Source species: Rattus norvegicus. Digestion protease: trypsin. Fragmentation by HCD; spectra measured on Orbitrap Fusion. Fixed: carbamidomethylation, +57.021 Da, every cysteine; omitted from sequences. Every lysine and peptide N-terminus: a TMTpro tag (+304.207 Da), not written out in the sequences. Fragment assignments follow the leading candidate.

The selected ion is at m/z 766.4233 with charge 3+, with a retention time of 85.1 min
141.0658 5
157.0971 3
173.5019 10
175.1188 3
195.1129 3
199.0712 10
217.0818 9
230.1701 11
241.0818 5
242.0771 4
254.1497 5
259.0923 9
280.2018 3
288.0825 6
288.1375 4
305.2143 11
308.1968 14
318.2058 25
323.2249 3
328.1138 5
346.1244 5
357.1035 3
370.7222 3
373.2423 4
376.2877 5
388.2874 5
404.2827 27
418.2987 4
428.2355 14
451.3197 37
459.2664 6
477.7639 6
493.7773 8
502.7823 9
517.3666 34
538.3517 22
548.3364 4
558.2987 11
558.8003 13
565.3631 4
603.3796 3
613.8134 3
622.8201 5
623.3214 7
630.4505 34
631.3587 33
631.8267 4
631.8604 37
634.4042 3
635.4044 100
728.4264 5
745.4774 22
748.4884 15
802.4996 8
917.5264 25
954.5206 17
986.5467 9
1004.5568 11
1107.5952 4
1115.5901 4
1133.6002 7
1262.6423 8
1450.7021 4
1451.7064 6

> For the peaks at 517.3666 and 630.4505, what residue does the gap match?
The residue mass of leucine or isoleucine (L/I) is 113.0841, which matches the gap of 113.0839.

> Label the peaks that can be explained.
451.3197,y1
538.3517,y2
635.4044,y3
318.2058,y3²⁺
748.4884,y4
404.2827,b1
517.3666,b2
630.4505,b3
745.4774,b4
802.4996,b5
917.5264,b6
1004.5568,b7
1133.6002,b8
1262.6423,b9
1450.7021,b11
986.5467,b7-H2O
1115.5901,b8-H2O
376.2877,a1
157.0971,int(GV)
199.0712,int(SE-H2O)
217.0818,int(SE)
241.0818,int(EE-H2O)
259.0923,int(EE)
288.0825,int(DGD)
288.1375,int(MGV)
328.1138,int(SEE-H2O)
346.1244,int(SEE)
305.2143,tag ion
1451.7064,b11 isotope

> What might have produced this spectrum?
VILDGDSEEMGVIPSK, confident

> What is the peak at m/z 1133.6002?
m/z 1133.6002 corresponds to b8, i.e. the first 8 residues (VILDGDSE), charge 1+.

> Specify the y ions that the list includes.
y1, y2, y3 and y4.